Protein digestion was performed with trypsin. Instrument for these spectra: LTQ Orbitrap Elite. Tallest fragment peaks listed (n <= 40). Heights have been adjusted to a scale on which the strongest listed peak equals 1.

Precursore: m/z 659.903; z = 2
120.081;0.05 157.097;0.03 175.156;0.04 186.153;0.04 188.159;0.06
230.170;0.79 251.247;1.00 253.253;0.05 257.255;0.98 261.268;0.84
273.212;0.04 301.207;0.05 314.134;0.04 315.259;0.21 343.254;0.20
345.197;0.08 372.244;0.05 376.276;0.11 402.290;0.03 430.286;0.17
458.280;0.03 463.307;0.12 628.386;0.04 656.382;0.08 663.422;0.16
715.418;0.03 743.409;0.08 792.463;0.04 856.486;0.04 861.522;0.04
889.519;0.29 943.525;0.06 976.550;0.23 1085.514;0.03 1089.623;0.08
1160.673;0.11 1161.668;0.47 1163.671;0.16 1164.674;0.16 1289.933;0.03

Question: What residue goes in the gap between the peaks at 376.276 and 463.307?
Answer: The gap comes to 87.031. The residue that fits is serine (S), residue mass 87.032.

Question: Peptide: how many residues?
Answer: Number of residues: 8.

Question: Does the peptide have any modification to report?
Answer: Yes, it has a TMT 6/10/11-plex tag on the N-terminus and a TMT 6/10/11-plex tag on K8.

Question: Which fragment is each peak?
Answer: 376.276 y1, 463.307 y2, 663.422 y4, 792.463 y5, 889.519 y6, 976.550 y7, 343.254 b1, 430.286 b2, 656.382 b4, 743.409 b5, 856.486 b6, 943.525 b7, 315.259 a1, 402.290 a2, 628.386 a4, 715.418 a5, 314.134 internal SPE, 230.170 whole tag

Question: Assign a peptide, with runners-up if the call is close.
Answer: (tmt)-ISPESLSK(tmt)
Conf.: 0.99

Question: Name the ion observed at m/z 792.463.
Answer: The peak at m/z 792.463 is y5: the last 5 residues (ESLSK), charge 1+.

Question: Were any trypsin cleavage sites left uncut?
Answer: No missed sites.